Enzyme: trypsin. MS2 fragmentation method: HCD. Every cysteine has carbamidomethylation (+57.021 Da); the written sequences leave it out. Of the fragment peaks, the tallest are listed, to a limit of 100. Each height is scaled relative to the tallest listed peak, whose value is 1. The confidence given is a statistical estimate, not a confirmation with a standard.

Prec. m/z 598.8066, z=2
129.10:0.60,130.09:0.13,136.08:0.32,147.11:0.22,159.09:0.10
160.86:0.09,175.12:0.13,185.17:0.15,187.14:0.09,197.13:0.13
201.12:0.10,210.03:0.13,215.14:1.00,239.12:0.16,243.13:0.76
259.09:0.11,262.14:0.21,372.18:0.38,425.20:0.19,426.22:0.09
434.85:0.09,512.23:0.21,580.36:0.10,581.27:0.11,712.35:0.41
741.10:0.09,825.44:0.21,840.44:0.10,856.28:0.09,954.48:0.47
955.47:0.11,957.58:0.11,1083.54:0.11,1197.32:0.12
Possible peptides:
1. LEELISSYDK (prob. 99%)
Modifications: none
Formula: C53H85N11O20
Precursor neutral mass: 1195.599 Da
Fragment annotation: 129.10: y1-18, 130.09: y1-17, 136.08: immonium Y, 147.11: y1, 201.12: IS internal, 215.14: a2, 243.13: b2, 259.09: EE internal, 262.14: y2, 372.18: b3, 425.20: y3, 512.23: y4, 712.35: y6, 825.44: y7, 954.48: y8, 1083.54: y9